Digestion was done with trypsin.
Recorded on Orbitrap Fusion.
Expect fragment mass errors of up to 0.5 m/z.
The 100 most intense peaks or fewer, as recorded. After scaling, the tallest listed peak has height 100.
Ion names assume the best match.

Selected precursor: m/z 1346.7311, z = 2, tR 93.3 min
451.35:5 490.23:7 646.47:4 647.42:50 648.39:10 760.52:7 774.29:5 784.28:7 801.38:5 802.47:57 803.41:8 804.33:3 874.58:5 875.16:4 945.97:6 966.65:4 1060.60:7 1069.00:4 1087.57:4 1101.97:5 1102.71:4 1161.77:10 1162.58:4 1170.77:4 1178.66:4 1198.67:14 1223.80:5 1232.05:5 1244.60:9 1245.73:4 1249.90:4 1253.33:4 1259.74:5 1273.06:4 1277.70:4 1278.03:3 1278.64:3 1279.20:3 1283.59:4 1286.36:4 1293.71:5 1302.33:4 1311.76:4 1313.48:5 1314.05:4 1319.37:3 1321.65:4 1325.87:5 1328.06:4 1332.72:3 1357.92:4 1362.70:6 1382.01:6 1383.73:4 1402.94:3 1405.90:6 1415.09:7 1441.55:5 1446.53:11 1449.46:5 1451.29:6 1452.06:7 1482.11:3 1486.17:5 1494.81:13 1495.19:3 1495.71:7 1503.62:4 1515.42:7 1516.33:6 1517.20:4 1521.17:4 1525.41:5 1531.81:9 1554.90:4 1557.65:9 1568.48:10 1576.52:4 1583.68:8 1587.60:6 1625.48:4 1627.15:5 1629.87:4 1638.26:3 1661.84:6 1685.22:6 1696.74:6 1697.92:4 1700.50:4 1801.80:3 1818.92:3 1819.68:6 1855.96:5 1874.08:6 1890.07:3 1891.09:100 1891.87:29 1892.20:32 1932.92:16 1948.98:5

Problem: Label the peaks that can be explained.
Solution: 451.35 = y1 | 647.42 = y3 | 760.52 = y4 | 874.58 = y5 | 1060.60 = y6 | 1161.77 = y7 | 1494.81 = y10 | 1891.09 = y14 | 945.97 = y14(2+) | 490.23 = b2 | 802.47 = b5 | 1198.67 = b9 | 1311.76 = b10 | 1531.81 = b12 | 1818.92 = b14 | 1932.92 = b15 | 1874.08 = y14-17 | 1293.71 = b10-18 | 1801.80 = b14-17 | 646.47 = a4 | 648.39 = y3 M+1 | 803.41 = b5 M+1 | 1162.58 = y7 M+1

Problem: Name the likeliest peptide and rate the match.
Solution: (tmtpro)-ANPSQPPSDLGYTWNIPVK(tmtpro) - 0.99

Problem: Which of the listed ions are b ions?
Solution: b2, b5, b9, b10, b12, b14 and b15.